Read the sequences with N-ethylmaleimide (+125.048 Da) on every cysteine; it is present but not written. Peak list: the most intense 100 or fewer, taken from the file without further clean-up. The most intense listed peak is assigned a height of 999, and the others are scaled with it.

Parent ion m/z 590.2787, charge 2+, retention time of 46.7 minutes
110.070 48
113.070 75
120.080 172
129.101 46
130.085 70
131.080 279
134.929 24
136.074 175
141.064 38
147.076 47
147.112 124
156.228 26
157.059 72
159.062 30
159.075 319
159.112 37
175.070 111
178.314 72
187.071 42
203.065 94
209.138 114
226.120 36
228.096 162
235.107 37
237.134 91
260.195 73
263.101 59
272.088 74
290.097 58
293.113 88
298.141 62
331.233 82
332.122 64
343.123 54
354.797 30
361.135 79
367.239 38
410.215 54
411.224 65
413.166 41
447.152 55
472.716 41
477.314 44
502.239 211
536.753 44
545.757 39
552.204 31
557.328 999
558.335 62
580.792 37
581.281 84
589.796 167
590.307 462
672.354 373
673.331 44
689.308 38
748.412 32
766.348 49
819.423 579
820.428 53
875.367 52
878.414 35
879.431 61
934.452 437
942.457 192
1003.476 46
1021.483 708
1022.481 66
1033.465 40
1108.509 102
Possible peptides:
* ASSDFDPEALK - 0.99
Elemental formula: C51H78N12O20
Intensity explained: 70%
Assignments: 557.328 (y5), 1021.483 (y9), 819.423 (y7), 934.452 (y8), 672.354 (y6), 159.075 (b2), 131.080 (a2), 502.239 (y9-H2O^2), 120.080 (Imm-F), 228.096 (b3-H2O), 147.112 (y1), 175.070 (internal SS), 1108.509 (y10), 203.065 (internal SD), 331.233 (y3), 361.135 (b4), 272.088 (internal SSD-H2O), 260.195 (y2), 157.059 (internal SS-H2O), 130.085 (y1-NH3), 1022.481 (y9 isotope), 411.224 (internal PEAL), 558.335 (y5 isotope), 298.141 (internal PEA), 263.101 (internal DF), 290.097 (internal SSD), 410.215 (y7^2), 343.123 (b4-H2O), 820.428 (y7 isotope), 147.076 (internal SS-CO), 129.101 (y1-H2O), 1003.476 (y9-H2O), 413.166 (internal DPEA), 545.757 (y10-H2O^2), 141.064 (b2-H2O), 235.107 (internal DF-CO)

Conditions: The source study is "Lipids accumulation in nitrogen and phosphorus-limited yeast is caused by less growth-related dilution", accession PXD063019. Organisms in this study: Yarrowia lipolytica and Rhodotorula toruloides. The sample: strain: IFO0880; material: cells; method: label-free data-dependent acquisition, Orbitrap Fusion Lumos. The peptides come from proteins digested with trypsin. Note that fragmentation was by HCD.